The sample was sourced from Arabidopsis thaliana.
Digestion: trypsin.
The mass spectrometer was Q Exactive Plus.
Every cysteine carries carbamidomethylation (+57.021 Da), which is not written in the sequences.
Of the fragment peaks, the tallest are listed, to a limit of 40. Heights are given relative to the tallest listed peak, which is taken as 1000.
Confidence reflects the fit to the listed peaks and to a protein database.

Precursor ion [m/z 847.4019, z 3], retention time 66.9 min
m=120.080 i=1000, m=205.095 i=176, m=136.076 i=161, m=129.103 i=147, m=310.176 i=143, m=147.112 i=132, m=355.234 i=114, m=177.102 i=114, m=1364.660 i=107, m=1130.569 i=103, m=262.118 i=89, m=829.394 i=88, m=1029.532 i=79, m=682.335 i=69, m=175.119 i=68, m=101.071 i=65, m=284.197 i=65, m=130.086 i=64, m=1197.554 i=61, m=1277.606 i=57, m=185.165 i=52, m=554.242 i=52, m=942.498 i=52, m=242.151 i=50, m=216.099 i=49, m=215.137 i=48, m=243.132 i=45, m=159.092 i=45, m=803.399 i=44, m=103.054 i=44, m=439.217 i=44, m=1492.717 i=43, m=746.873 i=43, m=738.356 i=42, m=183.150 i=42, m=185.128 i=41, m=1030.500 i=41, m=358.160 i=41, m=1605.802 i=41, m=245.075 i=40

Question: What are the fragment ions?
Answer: 147.112 y1 +K, 310.176 y2 +Y, 439.217 y3 +E, 554.242 y4 +D, 682.335 y5 +K, 829.394 y6 +F, 942.498 y7 +L, 1029.532 y8 +S, 1130.569 y9 +T, 1364.660 y11 +SF, 1492.717 y12 +Q, 746.873 y12 2+, 1605.802 y13 +L, 803.399 y13 2+, 205.095 b2 +FG, 262.118 b3 +G, 1197.554 b21 2+, 129.103 y1-H2O, 130.086 y1-NH3, 738.356 y12-NH3 2+, 1030.500 y17-NH3 2+, 177.102 a2, 215.137 internal-EL-CO, 216.099 internal-QS, 242.151 internal-LQ, 243.132 internal-EL, 245.075 internal-DE, 355.234 internal-LLQ, 358.160 internal-DEL, 101.071 imm(Q), 120.080 imm(F), 136.076 imm(Y)

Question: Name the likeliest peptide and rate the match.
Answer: FGGSDNDELLQSFTSLFKDEYK
Confidence in the match: 99%

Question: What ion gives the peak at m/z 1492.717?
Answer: Peak at m/z 1492.717, assigned y12: the last 12 residues (QSFTSLFKDEYK), charge 1+.

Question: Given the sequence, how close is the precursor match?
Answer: The calculated m/z equals 847.3991; accordingly, the error equals +3.3 ppm.

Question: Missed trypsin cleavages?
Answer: 1 left uncut: after K18.

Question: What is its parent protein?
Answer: Fatty-acid-binding protein 1 (FAP1, Q9M1X2), residues 191 to 212.